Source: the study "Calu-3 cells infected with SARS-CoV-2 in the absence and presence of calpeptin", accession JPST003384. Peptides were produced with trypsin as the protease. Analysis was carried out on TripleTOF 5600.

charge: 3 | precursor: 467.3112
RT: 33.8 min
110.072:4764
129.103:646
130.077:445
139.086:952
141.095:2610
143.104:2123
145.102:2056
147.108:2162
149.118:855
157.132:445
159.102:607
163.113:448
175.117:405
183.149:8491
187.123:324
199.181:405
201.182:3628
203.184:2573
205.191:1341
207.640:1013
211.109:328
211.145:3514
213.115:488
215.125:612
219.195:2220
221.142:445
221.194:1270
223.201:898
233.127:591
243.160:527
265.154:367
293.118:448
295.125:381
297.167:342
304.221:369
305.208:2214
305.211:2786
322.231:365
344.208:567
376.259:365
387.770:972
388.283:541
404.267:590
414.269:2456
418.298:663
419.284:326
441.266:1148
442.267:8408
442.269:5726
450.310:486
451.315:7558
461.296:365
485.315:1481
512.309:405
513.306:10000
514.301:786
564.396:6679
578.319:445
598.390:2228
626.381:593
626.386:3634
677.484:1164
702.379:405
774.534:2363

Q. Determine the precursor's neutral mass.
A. M = (m/z − 1.00728) × 3 = 1398.912 Da.

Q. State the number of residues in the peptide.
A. A total of 7 residues.

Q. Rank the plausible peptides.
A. [iTRAQ8plex]-HAIPIIK[iTRAQ8plex] (confident, 99%)

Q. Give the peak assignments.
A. immonium H 110.072, tag ion 305.211, y4²⁺ 387.770, a1 414.269, b1 442.269, y1 451.315, a2 485.315, b2 513.306, y2 564.396, a3 598.390, b3 626.386, y3 677.484, y4 774.534